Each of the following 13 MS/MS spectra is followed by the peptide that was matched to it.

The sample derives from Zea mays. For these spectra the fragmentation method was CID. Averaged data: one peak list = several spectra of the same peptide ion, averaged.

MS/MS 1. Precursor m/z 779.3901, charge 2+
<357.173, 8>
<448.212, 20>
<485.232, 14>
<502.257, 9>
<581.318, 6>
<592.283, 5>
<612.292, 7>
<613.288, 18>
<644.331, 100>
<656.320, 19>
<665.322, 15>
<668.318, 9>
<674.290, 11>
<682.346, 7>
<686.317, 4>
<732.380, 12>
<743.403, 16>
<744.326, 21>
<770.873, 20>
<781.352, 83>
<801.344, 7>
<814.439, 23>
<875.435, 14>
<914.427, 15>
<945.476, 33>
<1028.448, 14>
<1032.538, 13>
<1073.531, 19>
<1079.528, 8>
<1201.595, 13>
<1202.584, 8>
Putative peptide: DIQQQMAVPVWDK - 0.99
Formula: C69H108N18O21S | Explained intensity: 64% | Bonds covered: 8 of 12
Matched peaks:
357.173 b3
448.212 y3
485.232 b4
592.283 y10-H2O++
613.288 b5
644.331 y5
656.320 y11-H2O++
665.322 y11++
743.403 y6
744.326 b6
770.873 precursor-NH3++
814.439 y7
914.427 b8
945.476 y8
1073.531 y9
1201.595 y10
1202.584 y10 iso1

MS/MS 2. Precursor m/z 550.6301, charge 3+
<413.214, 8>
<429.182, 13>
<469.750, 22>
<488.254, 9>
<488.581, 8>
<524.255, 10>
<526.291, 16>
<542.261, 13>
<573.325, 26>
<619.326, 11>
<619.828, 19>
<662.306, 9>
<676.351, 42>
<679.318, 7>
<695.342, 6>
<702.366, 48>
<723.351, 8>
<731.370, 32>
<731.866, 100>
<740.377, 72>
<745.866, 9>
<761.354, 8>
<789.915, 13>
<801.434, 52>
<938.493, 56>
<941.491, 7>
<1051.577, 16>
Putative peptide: AVQNWIHVEGDLLR - 0.99
Formula: C74H116N22O21 | Explained intensity: 85% | Bonds covered: 9 of 13
Matched peaks:
413.214 b4
429.182 int QNW
469.750 y8++
526.291 y9++
542.261 int QNWI
573.325 y5
619.326 y10++
676.351 y11++
695.342 b6-NH3
702.366 y6
731.370 y12-H2O++
731.866 y12-NH3++
740.377 y12++
789.915 y13++
801.434 y7
938.493 y8
1051.577 y9

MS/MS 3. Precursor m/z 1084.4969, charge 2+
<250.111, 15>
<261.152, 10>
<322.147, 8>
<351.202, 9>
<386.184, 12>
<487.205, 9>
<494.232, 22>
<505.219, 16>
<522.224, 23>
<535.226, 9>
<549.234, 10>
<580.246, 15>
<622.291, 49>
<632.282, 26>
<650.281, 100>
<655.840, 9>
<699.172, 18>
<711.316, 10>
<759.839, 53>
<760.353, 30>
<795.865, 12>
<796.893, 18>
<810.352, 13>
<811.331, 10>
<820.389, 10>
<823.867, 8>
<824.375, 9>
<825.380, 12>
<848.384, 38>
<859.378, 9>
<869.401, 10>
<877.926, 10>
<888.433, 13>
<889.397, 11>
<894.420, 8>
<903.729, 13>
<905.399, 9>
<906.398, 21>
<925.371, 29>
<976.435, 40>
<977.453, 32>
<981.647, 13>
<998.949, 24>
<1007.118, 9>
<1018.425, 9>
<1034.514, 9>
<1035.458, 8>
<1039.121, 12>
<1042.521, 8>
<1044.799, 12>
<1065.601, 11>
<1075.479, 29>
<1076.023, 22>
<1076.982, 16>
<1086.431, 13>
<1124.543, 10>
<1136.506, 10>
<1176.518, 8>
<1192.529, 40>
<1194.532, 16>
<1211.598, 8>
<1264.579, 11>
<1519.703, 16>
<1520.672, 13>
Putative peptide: ATWYGAPTGAGPLDNGGAC(+57.02)GFK - 0.90
Formula: C96H138N26O30S | Explained intensity: 52% | Bonds covered: 9 of 21
Matched peaks:
351.202 y3
494.232 a4
522.224 b4
622.291 a6
632.282 y13++
650.281 b6
711.316 y15++
759.839 y16++
760.353 y16++ iso1
810.352 y8
820.389 a8
823.867 y18++
824.375 y18++ iso1
848.384 b8
905.399 b9
925.371 y9
976.435 b10
977.453 b10 iso1
1075.479 precursor-H2O++
1192.529 y12

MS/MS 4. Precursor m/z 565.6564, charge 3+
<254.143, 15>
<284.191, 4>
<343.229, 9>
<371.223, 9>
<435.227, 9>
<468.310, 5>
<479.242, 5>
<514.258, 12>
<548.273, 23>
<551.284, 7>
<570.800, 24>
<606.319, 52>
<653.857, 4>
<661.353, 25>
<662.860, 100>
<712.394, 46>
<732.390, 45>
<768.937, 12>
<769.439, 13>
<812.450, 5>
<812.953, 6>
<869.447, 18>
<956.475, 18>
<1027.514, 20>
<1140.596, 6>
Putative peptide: ASLVLALASHALSASQR - 0.99
Formula: C73H127N23O23 | Explained intensity: 97% | Bonds covered: 12 of 16
Matched peaks:
254.143 b3-H2O
284.191 int VLA
343.229 a4
371.223 b4
435.227 y8++
514.258 y10++
548.273 y5
570.800 y11++
606.319 y12++
653.857 y13-H2O++
661.353 y6
662.860 y13++
712.394 y14++
732.390 y7
768.937 y15++
769.439 y15++ iso1
812.450 y16++
812.953 y16++ iso1
869.447 y8
956.475 y9
1027.514 y10
1140.596 y11

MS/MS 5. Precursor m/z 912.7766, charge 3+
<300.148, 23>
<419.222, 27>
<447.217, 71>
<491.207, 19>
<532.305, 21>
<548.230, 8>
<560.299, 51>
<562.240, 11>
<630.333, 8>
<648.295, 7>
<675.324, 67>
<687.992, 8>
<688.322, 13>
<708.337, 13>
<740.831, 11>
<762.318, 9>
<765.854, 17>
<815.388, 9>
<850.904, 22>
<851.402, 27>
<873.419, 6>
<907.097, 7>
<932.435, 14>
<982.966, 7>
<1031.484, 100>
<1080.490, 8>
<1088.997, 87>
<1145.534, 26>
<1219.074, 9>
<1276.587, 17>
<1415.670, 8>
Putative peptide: AIDFIDPTYAVDPEESQFHSSVLR - 0.90
Formula: C123H182N30O41 | Explained intensity: 90% | Bonds covered: 11 of 23
Matched peaks:
300.148 b3
419.222 a4
447.217 b4
491.207 int DFID
532.305 a5
560.299 b5
675.324 b6
708.337 y12++
765.854 y13++
815.388 y14++
850.904 y15++
851.402 y22+++
873.419 b8
907.097 precursor-NH3+++
932.435 y16++
982.966 y17++
1031.484 y18++
1080.490 y19-NH3++
1088.997 y19++
1145.534 y20++
1219.074 y21++
1276.587 y22++
1415.670 y12

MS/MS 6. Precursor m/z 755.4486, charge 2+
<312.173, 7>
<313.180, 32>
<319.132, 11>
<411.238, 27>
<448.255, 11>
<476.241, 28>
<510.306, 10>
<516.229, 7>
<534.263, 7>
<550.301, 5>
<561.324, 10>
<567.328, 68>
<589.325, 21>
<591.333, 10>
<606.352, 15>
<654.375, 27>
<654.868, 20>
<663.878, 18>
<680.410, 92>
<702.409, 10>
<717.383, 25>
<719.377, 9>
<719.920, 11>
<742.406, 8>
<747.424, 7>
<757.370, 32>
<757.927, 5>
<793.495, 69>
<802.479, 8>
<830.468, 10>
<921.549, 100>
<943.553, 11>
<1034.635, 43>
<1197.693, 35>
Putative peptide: ALQYLQILGVVHR - 0.99
Formula: C70H116N20O17 | Explained intensity: 79% | Bonds covered: 10 of 12
Matched peaks:
312.173 y2
313.180 b3
411.238 y3
448.255 a4
476.241 b4
510.306 y4
550.301 y5-NH3
561.324 a5
567.328 y5
589.325 b5
654.868 y11-NH3++
680.410 y6
717.383 b6
719.920 y12++
793.495 y7
802.479 a7
830.468 b7
921.549 y8
943.553 b8
1034.635 y9
1197.693 y10

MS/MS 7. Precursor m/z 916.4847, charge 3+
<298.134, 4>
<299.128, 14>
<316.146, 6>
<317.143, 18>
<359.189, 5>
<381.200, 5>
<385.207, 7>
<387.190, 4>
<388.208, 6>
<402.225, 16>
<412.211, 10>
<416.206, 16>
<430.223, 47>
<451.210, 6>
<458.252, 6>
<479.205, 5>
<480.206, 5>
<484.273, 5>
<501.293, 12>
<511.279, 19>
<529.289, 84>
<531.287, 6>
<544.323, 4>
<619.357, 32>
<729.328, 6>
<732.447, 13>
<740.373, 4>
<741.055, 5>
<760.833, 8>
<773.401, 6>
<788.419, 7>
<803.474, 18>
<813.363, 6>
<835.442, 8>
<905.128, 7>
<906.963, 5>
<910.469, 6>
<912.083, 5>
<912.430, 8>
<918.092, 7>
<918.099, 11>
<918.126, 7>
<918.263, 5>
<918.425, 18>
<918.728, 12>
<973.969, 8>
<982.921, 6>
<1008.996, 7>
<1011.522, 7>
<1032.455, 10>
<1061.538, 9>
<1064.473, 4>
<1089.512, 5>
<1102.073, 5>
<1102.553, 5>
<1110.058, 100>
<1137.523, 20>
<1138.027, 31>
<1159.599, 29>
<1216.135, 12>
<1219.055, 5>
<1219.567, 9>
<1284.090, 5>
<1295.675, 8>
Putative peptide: ASSAIVPTSTNIDDC(+57.02)LSVIALPLPHR - 0.90
Formula: C119H199N33O39S | Explained intensity: 58% | Bonds covered: 7 of 25
Matched peaks:
299.128 b4-H2O
317.143 b4
359.189 int SSAI
385.207 int VPTS
402.225 a5
412.211 b5-H2O
416.206 int STNI
430.223 b5
501.293 a6
511.279 b6-H2O
529.289 b6
619.357 y5
732.447 y6
803.474 y7
910.469 precursor-H2O+++
1061.538 y19++
1110.058 y20++
1159.599 y21++
1216.135 y22++

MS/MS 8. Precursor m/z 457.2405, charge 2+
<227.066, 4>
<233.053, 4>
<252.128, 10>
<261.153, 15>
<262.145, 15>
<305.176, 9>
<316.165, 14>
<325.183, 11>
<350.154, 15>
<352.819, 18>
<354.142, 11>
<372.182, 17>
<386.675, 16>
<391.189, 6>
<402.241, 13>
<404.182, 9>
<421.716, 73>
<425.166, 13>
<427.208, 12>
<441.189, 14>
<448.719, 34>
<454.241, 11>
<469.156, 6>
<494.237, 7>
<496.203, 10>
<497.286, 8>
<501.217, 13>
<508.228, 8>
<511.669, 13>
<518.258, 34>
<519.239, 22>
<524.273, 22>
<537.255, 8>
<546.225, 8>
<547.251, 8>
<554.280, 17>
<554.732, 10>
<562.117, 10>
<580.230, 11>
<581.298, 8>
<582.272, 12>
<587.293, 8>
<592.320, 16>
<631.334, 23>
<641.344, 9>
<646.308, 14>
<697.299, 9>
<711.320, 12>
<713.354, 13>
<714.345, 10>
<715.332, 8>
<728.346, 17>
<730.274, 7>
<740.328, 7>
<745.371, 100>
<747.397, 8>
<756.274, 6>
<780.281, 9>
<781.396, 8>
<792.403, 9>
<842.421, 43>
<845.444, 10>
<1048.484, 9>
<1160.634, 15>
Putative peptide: APNIQENK - 0.99
Formula: C38H64N12O14 | Explained intensity: 45% | Bonds covered: 6 of 7
Matched peaks:
261.153 y2
316.165 y5++
325.183 int PNI
372.182 y3-H2O
421.716 y7++
448.719 precursor-NH3++
501.217 y4-NH3
518.258 y4
524.273 b5
582.272 int PNIQE
631.334 y5
728.346 y6-NH3
745.371 y6
842.421 y7

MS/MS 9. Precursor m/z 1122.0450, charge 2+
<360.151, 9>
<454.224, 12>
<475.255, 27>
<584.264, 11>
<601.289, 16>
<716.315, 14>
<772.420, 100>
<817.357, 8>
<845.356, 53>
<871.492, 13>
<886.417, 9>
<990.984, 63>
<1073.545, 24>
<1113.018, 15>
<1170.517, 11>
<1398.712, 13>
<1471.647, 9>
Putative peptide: DFPLQDEPEVSDVPTVSNVR - 0.90
Formula: C97H151N25O36 | Explained intensity: 98% | Bonds covered: 9 of 19
Matched peaks:
360.151 b3
454.224 int PLQD
475.255 y4
584.264 b5-NH3
601.289 b5
716.315 b6
772.420 y7
817.357 a7
845.356 b7
871.492 y8
990.984 y18++
1073.545 y10
1113.018 precursor-H2O++
1170.517 b10
1398.712 y13
1471.647 b13

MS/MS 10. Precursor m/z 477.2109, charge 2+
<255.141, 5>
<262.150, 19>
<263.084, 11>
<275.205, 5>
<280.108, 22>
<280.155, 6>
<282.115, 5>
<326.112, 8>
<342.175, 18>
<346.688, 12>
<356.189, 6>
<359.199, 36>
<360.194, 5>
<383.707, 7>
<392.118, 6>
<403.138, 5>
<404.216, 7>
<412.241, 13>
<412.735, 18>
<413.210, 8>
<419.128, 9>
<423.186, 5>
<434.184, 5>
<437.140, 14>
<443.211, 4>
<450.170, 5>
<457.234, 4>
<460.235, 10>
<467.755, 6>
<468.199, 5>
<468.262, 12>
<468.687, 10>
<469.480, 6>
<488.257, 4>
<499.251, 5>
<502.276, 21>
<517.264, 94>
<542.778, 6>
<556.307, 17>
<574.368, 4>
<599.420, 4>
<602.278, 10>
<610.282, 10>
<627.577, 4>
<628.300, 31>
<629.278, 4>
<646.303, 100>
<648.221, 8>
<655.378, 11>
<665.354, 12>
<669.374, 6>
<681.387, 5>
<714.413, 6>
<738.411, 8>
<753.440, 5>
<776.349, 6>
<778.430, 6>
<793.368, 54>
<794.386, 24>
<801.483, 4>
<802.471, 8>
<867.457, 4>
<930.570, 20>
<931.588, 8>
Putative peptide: C(+57.02)FEGTPSR - 0.99
Formula: C39H60N12O14S | Explained intensity: 52% | Bonds covered: 5 of 7
Matched peaks:
262.150 y2
280.108 a2
342.175 y3-NH3
359.199 y3
419.128 b3-H2O
437.140 b3
443.211 y4-NH3
468.199 precursor-H2O++
468.687 precursor-NH3++
499.251 y5-H2O
517.264 y5
628.300 y6-H2O
629.278 y6-NH3
646.303 y6
776.349 y7-NH3
793.368 y7

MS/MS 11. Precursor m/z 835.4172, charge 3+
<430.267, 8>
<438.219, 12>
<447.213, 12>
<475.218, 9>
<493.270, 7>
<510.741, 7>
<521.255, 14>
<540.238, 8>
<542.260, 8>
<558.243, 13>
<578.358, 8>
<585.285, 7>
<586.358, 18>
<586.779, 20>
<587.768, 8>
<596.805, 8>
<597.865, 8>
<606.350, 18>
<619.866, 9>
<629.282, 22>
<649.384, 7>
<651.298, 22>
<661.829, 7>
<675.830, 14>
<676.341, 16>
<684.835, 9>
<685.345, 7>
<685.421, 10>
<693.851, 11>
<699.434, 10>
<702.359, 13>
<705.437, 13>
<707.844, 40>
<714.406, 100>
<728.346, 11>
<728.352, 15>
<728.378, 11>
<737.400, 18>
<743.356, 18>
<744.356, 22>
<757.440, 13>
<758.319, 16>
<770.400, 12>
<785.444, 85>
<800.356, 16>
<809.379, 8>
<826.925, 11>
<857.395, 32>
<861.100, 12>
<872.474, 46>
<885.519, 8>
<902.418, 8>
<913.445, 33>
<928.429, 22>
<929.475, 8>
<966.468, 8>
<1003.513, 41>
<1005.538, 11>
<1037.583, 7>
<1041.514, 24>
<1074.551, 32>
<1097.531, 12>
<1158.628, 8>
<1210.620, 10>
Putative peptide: AAEQSAAEVALM(+15.99)EIAMSAPVTEIR - 0.85; else AAEQSAAEVALMEIAM(+15.99)SAPVTEIR - 0.05
Formula: C105H178N28O38S2 | Explained intensity: 41% | Bonds covered: 11 of 23
Matched peaks, taking the likeliest candidate:
540.238 b6-H2O
558.243 b6
629.282 b7
714.406 y6
758.319 b8
785.444 y7
857.395 b9
872.474 y8
928.429 b10
929.475 y17-H2O++
1003.513 y9
1041.514 b11
1074.551 y10

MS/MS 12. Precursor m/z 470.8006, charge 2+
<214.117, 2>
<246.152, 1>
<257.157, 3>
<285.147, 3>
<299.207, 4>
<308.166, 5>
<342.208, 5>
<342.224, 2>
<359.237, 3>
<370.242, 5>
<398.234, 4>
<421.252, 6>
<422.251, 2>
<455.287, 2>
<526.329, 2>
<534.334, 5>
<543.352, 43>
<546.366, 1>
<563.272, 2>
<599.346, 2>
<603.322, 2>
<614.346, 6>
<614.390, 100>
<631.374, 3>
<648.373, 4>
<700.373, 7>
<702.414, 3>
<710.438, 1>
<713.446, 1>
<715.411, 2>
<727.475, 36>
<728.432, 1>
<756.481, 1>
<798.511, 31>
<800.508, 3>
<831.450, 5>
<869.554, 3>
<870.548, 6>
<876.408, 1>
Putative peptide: AAALAAILAR - 0.99
Formula: C42H77N13O11 | Explained intensity: 75% | Bonds covered: 7 of 9
Matched peaks:
214.117 b3
246.152 y2
342.208 y3-NH3
359.237 y3
370.242 a5
398.234 b5
455.287 y4-NH3
526.329 y5-NH3
543.352 y5
614.390 y6
710.438 y7-NH3
727.475 y7
798.511 y8
869.554 y9

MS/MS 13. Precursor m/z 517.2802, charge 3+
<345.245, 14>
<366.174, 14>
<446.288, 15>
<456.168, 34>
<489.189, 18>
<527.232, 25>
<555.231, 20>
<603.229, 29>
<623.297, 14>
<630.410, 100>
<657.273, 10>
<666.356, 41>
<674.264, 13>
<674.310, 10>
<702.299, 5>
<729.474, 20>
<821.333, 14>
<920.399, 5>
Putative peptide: AFFPDENVLATVVK - 0.90
Formula: C73H112N16O21 | Explained intensity: 73% | Bonds covered: 6 of 13
Matched peaks:
345.245 y3
366.174 b3
446.288 y4
456.168 int PDEN
489.189 int FPDE
555.231 int PDENV
630.410 y6
666.356 y12++
729.474 y7
821.333 b7
920.399 b8